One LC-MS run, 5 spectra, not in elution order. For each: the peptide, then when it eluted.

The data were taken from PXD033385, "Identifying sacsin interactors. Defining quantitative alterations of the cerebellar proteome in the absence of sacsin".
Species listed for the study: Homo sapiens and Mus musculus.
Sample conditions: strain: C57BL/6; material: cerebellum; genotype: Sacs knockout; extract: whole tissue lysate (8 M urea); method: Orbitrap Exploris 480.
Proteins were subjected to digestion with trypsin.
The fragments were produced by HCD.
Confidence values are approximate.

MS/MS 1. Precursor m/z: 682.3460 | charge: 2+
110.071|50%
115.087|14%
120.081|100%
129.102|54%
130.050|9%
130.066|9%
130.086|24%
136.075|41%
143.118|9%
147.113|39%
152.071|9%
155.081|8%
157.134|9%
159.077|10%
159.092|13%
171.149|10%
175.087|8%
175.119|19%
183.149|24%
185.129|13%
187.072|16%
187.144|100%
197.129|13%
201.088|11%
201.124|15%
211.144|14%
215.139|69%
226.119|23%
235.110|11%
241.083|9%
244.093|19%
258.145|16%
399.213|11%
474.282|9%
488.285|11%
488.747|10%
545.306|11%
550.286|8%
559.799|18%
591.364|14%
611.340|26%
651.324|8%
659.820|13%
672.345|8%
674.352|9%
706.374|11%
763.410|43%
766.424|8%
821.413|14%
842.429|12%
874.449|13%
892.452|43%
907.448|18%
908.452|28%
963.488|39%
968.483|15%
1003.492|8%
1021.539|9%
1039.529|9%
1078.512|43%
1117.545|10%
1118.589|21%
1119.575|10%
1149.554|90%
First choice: TLADAEGDVFRGL (99%)
Fragment matches: y5 at 591.364; y7 at 763.410; y8 at 892.452; y9 at 963.488; y10 at 1078.512; y11 at 1149.554; b2 at 215.139; y4-H2O at 474.282; y8-H2O at 874.449; b2-H2O at 197.129; a2 at 187.144; int(LA-CO) at 157.134; int(AD-CO) at 159.077; int(LA) at 185.129; int(AD) at 187.072; int(AE) at 201.088; immonium F at 120.081
Retention time: 63.0 min

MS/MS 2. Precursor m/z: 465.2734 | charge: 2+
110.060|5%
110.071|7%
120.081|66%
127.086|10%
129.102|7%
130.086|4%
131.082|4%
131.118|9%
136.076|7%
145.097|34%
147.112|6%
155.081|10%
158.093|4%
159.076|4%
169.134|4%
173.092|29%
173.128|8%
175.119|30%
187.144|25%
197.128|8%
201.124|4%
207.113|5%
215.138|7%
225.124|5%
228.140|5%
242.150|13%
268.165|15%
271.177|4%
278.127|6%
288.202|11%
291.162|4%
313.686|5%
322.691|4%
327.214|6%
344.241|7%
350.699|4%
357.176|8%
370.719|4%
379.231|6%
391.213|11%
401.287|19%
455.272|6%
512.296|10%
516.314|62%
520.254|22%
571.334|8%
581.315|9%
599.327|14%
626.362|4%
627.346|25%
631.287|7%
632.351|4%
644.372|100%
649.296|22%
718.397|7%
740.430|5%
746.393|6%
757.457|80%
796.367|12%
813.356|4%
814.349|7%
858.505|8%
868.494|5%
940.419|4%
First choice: ATLQDIIR (99%)
Fragment matches: y1 at 175.119; y2 at 288.202; y3 at 401.287; y4 at 516.314; y5 at 644.372; y5^2 at 322.691; y6 at 757.457; y6^2 at 379.231; y7 at 858.505; b2 at 173.092; y1-NH3 at 158.093; y2-NH3 at 271.177; y5-H2O at 626.362; y5-NH3 at 627.346; y5-H2O^2 at 313.686; y6-NH3 at 740.430; y6-NH3^2 at 370.719; b2-H2O at 155.081; b3-H2O at 268.165; a2 at 145.097; int(TL-CO) at 187.144; int(TL-H2O) at 197.128; int(TL) at 215.138; int(LQ) at 242.150; int(LQD) at 357.176
Retention time: 43.7 min

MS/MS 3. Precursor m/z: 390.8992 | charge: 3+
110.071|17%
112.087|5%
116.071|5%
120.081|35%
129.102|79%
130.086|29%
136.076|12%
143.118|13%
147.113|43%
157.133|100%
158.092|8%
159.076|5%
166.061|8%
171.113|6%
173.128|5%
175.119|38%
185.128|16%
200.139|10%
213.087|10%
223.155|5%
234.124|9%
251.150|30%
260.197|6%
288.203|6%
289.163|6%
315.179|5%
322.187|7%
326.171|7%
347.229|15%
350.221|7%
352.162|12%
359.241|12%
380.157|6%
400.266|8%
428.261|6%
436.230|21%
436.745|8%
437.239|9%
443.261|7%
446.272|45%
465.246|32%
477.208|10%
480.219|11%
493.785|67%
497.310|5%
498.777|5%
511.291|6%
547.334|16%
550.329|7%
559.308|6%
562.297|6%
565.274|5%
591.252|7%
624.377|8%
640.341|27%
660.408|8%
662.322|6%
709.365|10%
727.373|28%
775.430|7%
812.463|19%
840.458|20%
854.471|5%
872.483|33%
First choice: VAKPDLTSALR (99%)
Fragment matches: y1 at 175.119; y2 at 288.203; y3 at 359.241; y4 at 446.272; y6 at 660.408; y7 at 775.430; y8 at 872.483; y8^2 at 436.745; b2 at 171.113; b5 at 511.291; b6 at 624.377; b8 at 812.463; y1-NH3 at 158.092; y4-H2O at 428.261; y6-NH3^2 at 322.187; y8-H2O at 854.471; a2 at 143.118; int(PDL) at 326.171; immonium R-NH3 at 112.087
Retention time: 30.1 min

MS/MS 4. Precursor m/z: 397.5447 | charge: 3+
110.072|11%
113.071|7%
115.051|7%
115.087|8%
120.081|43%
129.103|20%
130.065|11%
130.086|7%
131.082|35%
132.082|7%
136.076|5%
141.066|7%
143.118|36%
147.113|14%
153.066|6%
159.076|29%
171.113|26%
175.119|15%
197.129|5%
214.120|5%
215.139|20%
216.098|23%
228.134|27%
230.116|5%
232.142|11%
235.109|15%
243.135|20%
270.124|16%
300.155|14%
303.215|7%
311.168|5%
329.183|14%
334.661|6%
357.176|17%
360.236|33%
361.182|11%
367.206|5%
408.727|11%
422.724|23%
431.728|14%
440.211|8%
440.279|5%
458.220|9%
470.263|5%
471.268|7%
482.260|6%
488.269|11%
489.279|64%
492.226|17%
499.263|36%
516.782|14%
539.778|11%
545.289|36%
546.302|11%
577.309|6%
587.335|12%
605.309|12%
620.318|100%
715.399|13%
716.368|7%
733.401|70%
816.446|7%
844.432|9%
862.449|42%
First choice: TGGLELMEGRK (99%)
Fragment matches: y1 at 147.113; y2 at 303.215; y3 at 360.236; y4 at 489.279; y5 at 620.318; y6 at 733.401; y6^2 at 367.206; y7 at 862.449; y7^2 at 431.728; y8^2 at 488.269; y9^2 at 516.782; y10^2 at 545.289; b2 at 159.076; b3 at 216.098; b4 at 329.183; b5 at 458.220; y1-H2O at 129.103; y1-NH3 at 130.086; y4-H2O at 471.268; y6-H2O at 715.399; y6-NH3 at 716.368; y7-H2O at 844.432; y7-H2O^2 at 422.724; b2-H2O at 141.066; b4-H2O at 311.168; b5-H2O at 440.211; a2 at 131.082; int(GG) at 115.051; int(GL-CO) at 143.118; int(GL) at 171.113; int(LE-CO) at 215.139; int(GGL) at 228.134; int(LE) at 243.135; int(GLE) at 300.155; int(GGLE) at 357.176
Retention time: 27.8 min

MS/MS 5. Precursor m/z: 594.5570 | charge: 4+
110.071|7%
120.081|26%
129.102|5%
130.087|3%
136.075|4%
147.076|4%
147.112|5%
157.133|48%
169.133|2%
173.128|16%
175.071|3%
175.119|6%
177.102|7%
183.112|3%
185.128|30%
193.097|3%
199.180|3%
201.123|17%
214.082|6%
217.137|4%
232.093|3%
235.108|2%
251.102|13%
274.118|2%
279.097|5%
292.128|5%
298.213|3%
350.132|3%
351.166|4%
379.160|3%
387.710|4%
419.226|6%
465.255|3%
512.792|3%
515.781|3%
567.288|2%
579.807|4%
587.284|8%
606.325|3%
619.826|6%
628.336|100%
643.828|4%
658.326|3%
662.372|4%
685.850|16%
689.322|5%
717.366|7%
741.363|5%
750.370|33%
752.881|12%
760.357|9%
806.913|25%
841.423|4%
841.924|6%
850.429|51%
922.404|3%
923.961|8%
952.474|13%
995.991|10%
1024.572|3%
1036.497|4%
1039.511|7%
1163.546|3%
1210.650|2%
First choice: ALLSSGFSLEDPQTHANRIYR (99%)
Fragment matches: y1 at 175.119; y7^2 at 465.255; y8^2 at 515.781; y9^2 at 579.807; y10^2 at 628.336; y10^3 at 419.226; y11^2 at 685.850; y12^2 at 750.370; y13^2 at 806.913; y14^2 at 850.429; y14^3 at 567.288; y15^2 at 923.961; y16^2 at 952.474; y17^2 at 995.991; y18^2 at 1039.511; b2 at 185.128; b3 at 298.213; y10-NH3^2 at 619.826; y12-H2O^2 at 741.363; y14-H2O^2 at 841.423; a2 at 157.133; int(SS-CO) at 147.076; int(LS-CO) at 173.128; int(SS) at 175.071; int(LS-H2O) at 183.112; int(LS) at 201.123; int(SSG-H2O) at 214.082; int(SSG) at 232.093; int(FS) at 235.108; int(SGF-H2O) at 274.118; int(SGF) at 292.128; int(SSGF) at 379.160; immonium H at 110.071; immonium F at 120.081; immonium Y at 136.075; y14-H2O^2 iso1 at 841.924
Retention time: 48.1 min